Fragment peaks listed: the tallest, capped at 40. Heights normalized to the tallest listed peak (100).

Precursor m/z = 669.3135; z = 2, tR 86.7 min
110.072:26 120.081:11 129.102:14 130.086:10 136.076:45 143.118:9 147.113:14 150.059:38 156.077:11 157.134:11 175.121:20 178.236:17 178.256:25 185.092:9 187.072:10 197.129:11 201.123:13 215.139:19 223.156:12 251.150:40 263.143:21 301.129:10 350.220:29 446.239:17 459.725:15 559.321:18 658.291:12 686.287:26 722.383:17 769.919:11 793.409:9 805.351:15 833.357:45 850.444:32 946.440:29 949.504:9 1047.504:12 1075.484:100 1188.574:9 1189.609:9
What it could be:
- AGEQYHFIEIM - 0.99
Mass error: +0.2 ppm; Peptide ends: one end was not made by the enzyme; Residues whose order the peaks leave open: A1-H6
Labelled peaks:
110.072 26 imm H
120.081 11 imm F
129.102 14 ?
130.086 10 ?
136.076 45 imm Y
143.118 9 ?
147.113 14 ?
150.059 38 y1
156.077 11 ?
157.134 11 ?
175.121 20 ?
178.236 17 ?
178.256 25 ?
185.092 9 ?
187.072 10 internal GE
197.129 11 ?
201.123 13 ?
215.139 19 ?
223.156 12 ?
251.150 40 ?
263.143 21 y2
301.129 10 internal YH
350.220 29 ?
446.239 17 ?
459.725 15 ?
559.321 18 ?
658.291 12 a6
686.287 26 b6
722.383 17 ?
769.919 11 ?
793.409 9 ?
805.351 15 ?
833.357 45 b7
850.444 32 ?
946.440 29 b8
949.504 9 ?
1047.504 12 ?
1075.484 100 b9
1188.574 9 b10
1189.609 9 ?

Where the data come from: organism=Moorella thermoacetica ATCC 39073. Experimental condition: strain: ATCC 39073. enzyme=trypsin. Instrument used: Orbitrap Fusion Lumos. Fragmentation used: HCD.